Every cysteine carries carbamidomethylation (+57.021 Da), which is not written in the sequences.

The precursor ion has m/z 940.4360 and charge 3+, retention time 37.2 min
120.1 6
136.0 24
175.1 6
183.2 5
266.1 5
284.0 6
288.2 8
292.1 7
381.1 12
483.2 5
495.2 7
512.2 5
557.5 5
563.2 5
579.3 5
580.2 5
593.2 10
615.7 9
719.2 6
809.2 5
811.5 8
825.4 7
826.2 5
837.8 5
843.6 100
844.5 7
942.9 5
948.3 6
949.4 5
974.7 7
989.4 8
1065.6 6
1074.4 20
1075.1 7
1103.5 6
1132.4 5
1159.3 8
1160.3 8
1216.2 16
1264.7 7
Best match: GAYPPAN(deam)AELMCEALAGLCEHFQLR (prob. 85%)
Mods: deamidation on N7 | Molecular formula: C122H187N33O38S3 | Monoisotopic mass: 2818.2877 Da | Precursor mass error: -0.5 ppm | Explained intensity: 62% | Backbone bonds with an ion: 10 of 24 | Neutral mass: 2818.286 Da
Matched peaks:
| m/z | ion |
|---|---|
| 843.6 | y22^3+ |
| 136.0 | Imm-Y |
| 1074.4 | y18^2+ |
| 1216.2 | y21^2+ |
| 615.7 | y10^2+ |
| 989.4 | y7 |
| 288.2 | y2 |
| 292.1 | b3 |
| 974.7 | y16^2+ |
| 1264.7 | y22^2+ |
| 495.2 | y7^2+ |
| 1065.6 | y18-18^2+ |
| 175.1 | y1 |
| 120.1 | Imm-F |
| 563.2 | y4 |
| 580.2 | y9^2+ |

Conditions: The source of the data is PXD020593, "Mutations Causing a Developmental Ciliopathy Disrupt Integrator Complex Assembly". The study covers Drosophila melanogaster and Homo sapiens. Proteolysis: trypsin. The instrument was Orbitrap Fusion. Low-resolution MS/MS; allow 0.5 m/z on fragment masses.